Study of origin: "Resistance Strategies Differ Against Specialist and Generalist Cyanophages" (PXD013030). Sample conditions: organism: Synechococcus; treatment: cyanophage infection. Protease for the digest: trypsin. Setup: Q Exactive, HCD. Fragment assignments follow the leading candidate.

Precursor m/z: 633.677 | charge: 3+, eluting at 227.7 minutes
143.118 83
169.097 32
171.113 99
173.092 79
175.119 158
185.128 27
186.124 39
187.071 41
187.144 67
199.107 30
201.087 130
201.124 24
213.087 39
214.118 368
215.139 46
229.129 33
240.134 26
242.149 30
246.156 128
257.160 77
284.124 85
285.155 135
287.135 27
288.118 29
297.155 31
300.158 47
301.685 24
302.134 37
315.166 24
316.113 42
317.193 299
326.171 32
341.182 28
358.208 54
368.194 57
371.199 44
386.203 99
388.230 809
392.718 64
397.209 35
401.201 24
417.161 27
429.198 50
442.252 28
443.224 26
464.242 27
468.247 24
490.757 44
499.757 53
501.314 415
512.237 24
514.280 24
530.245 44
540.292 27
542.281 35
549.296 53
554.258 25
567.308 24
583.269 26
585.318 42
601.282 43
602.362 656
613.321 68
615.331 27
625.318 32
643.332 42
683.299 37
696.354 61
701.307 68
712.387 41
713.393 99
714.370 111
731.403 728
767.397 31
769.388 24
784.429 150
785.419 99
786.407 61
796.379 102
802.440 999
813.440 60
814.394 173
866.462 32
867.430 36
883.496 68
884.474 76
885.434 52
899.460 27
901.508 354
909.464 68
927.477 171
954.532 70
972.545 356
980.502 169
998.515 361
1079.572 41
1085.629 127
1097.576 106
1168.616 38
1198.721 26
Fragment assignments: 175.119 is y1, 246.156 is y2, 317.193 is y3, 388.230 is y4, 501.314 is y5, 602.362 is y6, 301.685 is y6^2, 731.403 is y7, 802.440 is y8, 901.508 is y9, 972.545 is y10, 1085.629 is y11, 1198.721 is y12, 214.118 is b3, 285.155 is b4, 386.203 is b5, 443.224 is b6, 701.307 is b8, 814.394 is b9, 927.477 is b10, 998.515 is b11, 1097.576 is b12, 1168.616 is b13, 229.129 is y2-17, 371.199 is y4-17, 713.393 is y7-18, 714.370 is y7-17, 784.429 is y8-18, 785.419 is y8-17, 392.718 is y8-18^2, 883.496 is y9-18, 884.474 is y9-17, 442.252 is y9-18^2, 954.532 is y10-18, 368.194 is b5-18, 554.258 is b7-18, 683.299 is b8-18, 796.379 is b9-18, 909.464 is b10-18, 980.502 is b11-18, 1079.572 is b12-18, 186.124 is a3, 257.160 is a4, 358.208 is a5, 143.118 is internal VA-28, 171.113 is internal VA, 173.092 is internal AT, 185.128 is internal LA, 187.071 is internal GE, 187.144 is internal TL-28, 201.087 is internal AE, 215.139 is internal TL, 242.149 is internal AVA, 284.124 is internal AET-18, 288.118 is internal TGE, 300.158 is internal VAE, 302.134 is internal AET, 316.113 is internal GEE, 401.201 is internal VAET, 417.161 is internal TGEE, 429.198 is internal GEEL
First choice: GGVATGEELLAVAETLAAAR, very high
Mods: none; Theoretical neutral mass: 1898.0109 Da; Share of listed intensity explained: 87%; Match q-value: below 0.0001